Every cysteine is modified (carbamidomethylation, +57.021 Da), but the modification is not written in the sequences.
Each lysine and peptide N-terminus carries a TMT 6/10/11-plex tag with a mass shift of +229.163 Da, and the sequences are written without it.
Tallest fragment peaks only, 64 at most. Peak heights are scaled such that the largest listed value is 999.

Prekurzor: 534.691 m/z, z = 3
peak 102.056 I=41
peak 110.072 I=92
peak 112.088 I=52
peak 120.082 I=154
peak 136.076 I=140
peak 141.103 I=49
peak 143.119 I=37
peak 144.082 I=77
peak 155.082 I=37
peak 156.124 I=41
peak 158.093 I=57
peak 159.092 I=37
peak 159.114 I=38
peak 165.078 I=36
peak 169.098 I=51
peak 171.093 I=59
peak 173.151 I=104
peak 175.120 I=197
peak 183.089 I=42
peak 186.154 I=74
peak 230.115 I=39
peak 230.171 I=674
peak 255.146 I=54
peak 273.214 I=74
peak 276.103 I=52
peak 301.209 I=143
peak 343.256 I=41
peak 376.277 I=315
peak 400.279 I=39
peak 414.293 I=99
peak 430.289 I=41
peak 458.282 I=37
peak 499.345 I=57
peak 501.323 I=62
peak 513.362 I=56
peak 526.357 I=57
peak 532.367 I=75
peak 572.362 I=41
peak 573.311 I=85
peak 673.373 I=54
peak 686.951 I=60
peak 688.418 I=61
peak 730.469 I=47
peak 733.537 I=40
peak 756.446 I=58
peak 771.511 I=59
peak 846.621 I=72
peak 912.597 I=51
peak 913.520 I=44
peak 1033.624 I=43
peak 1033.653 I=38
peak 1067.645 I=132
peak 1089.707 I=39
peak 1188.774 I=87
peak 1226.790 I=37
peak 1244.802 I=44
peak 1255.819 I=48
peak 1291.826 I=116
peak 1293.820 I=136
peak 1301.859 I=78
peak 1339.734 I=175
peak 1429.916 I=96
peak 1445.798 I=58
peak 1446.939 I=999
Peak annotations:
102.056: imm. E
230.171: intact tag
273.214: a1
301.209: b1
376.277: y1
414.293: b2
513.362: b3
733.537: y2
756.446: b5
846.621: y3
1089.707: y5
1188.774: y6
1226.790: b7
1301.859: y7
Suggested sequence: AIVNELKK [confident, 99%]
Theoretical neutral mass: 1601.0485 Da
Share of listed intensity explained: 30%
Bonds covered: 6 of 7
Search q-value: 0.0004
Protein's organism: Cupriavidus necator
Observed mass: 1601.051 Da
Order not shown by the fragments: N4-E5

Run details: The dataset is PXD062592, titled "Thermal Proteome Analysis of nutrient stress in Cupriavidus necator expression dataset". Sample species: Cupriavidus necator H16. Recorded for this sample: strain: H16; material: cells. Peptides were generated by digestion with trypsin. Tandem mass spectra were obtained on Q Exactive. These are deconvoluted peaks, so an ion of higher charge, the precursor included, can appear at its 1+ m/z.